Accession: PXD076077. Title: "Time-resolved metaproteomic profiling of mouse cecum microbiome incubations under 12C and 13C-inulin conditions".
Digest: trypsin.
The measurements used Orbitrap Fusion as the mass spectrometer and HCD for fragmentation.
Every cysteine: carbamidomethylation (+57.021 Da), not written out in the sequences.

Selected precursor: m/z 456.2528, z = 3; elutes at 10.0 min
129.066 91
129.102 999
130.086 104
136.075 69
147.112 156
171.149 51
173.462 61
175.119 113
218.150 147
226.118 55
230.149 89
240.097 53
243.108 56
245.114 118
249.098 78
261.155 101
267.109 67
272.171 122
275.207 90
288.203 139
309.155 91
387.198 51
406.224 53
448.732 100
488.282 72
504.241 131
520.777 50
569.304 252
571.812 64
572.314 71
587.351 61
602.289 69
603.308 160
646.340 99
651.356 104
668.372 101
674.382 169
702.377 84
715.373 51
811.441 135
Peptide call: TKPTQHSVAELR
Chance of being right: 0.99
PTMs: none
Formula: C58H99N19O19
Error: +0.1 ppm
Intensity explained: 24%
Cleavages seen: 8 of 11
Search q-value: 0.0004
Precursor neutral mass: 1365.737 Da
Residues whose order the peaks leave open: T1-K2, T4-Q5, A9-E10
Ion assignments:
129.066 91 unassigned
129.102 999 unassigned
130.086 104 unassigned
136.075 69 unassigned
147.112 156 unassigned
171.149 51 unassigned
173.462 61 unassigned
175.119 113 y1
218.150 147 unassigned
226.118 55 unassigned
230.149 89 b2
240.097 53 unassigned
243.108 56 unassigned
245.114 118 unassigned
249.098 78 unassigned
261.155 101 unassigned
267.109 67 unassigned
272.171 122 unassigned
275.207 90 unassigned
288.203 139 y2
309.155 91 unassigned
387.198 51 unassigned
406.224 53 y7++
448.732 100 unassigned
488.282 72 y4
504.241 131 unassigned
520.777 50 y9++
569.304 252 y10++
571.812 64 unassigned
572.314 71 unassigned
587.351 61 y5
602.289 69 unassigned
603.308 160 unassigned
646.340 99 unassigned
651.356 104 unassigned
668.372 101 unassigned
674.382 169 y6
702.377 84 unassigned
715.373 51 unassigned
811.441 135 y7